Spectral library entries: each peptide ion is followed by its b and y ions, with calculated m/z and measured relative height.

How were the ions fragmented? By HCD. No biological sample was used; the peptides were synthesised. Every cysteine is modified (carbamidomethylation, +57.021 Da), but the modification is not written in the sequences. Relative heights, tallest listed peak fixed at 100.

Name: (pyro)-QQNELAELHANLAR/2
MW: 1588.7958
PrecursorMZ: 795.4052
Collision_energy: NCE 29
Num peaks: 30
175.119 16 y1+
240.098 12 b2+
246.156 13 y2+
354.141 42 b3+
359.240 8 y3+
397.735 3 y7++
462.257 5 y8++
473.283 22 y4+
483.183 100 b4+
497.775 13 y9++
544.320 49 y5+
554.317 19 y10++
596.267 41 b5+
618.838 5 y11++
667.305 26 b6+
675.860 9 y12++
681.379 78 y6+
794.463 53 y7+
796.347 11 b7+
909.431 2 b8+
923.506 52 y8+
994.543 77 y9+
1046.490 10 b9+
1107.627 28 y10+
1117.527 6 b10+
1231.570 4 b11+
1236.670 4 y11+
1344.654 4 b12+
1350.712 1 y12+
1415.691 3 b13+

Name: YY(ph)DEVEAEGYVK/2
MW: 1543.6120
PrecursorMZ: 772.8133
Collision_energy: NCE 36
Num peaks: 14
147.113 57 y1+
246.181 34 y2+
407.100 82 b2+
409.245 10 y3+
466.266 56 y4+
522.127 100 b3+
595.309 28 y5+
651.170 37 b4+
666.346 47 y6+
795.388 52 y7+
894.457 37 y8+
1023.499 7 y9+
1138.526 31 y10+
1381.556 10 y11+

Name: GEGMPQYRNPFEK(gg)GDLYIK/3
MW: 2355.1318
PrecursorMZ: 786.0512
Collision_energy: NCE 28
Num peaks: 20
147.113 7 y1+
187.071 8 b2+
244.093 37 b3+
260.197 4 y2+
375.133 4 b4+
423.260 4 y3+
536.344 7 y4+
565.756 2 b10++
662.351 5 y10++
708.393 6 y6+
797.423 4 y12++
878.954 8 y13++
942.984 4 y14++
950.531 6 y7+
991.510 100 y15++
1033.452 6 b9+
1057.030 2 y16++
1079.573 5 y8+
1085.541 15 y17++
1323.694 2 y10+

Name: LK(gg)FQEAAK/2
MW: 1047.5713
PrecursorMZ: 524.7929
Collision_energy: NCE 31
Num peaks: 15
147.113 14 y1+
218.150 10 y2+
289.187 13 y3+
356.229 9 b2+
380.703 1 b5++
418.230 11 y4+
468.251 22 y7++
503.298 4 b3+
546.288 13 y5+
631.356 2 b4+
693.357 100 y6+
760.399 3 b5+
831.436 3 b6+
902.473 3 b7+
935.495 19 y7+